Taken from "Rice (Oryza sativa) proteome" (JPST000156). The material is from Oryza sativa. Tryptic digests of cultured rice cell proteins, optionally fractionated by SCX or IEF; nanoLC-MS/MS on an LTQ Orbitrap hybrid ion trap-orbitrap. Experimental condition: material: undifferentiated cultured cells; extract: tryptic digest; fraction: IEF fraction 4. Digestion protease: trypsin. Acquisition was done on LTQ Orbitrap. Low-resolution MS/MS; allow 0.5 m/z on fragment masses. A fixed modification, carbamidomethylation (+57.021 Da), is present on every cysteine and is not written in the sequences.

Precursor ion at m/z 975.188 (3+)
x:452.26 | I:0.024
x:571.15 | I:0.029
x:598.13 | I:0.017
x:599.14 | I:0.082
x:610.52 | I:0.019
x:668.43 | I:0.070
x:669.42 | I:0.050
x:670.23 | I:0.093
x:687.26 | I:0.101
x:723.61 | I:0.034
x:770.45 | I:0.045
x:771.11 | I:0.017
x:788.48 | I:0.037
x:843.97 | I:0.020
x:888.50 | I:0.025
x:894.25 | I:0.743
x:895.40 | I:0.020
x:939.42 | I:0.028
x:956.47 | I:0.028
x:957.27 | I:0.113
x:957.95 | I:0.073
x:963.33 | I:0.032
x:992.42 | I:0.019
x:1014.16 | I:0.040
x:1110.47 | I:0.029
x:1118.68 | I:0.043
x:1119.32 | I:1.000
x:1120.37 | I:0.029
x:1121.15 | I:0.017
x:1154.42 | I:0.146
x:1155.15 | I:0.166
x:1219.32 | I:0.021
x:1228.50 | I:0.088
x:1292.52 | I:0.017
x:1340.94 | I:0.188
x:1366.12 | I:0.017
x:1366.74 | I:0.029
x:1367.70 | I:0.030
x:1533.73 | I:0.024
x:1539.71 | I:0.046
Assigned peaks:
  571.15 y5
  668.43 y6 +P
  1110.47 y10
  1539.71 y15
  957.27 y18++ +NLF
  1014.16 y19++ +I
  1119.32 y21++ +PL
  1155.15 y22++ +A
  1228.50 y23++ +F
  1340.94 y25++ +PQ
  894.25 y25+++
  687.26 b6
  670.23 b6-NH3
  1366.74 b12-H2O
  599.14 b5-NH3 or y11++
Possible peptides:
1) QDPQFAPLINLFPGTSSELTVPQKPAK: very strong, 99%
Mods: none
Elemental formula: C134H211N33O40
Monoisotopic mass: 2922.5491 Da
Cleavages seen: 10 of 26
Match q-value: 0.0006
Measured neutral mass: 2922.542 Da
Order not shown by the fragments: Q1-D2, P3-Q4, P7-L8, N10-F12, P13-S17, E18-V21, Q23-K27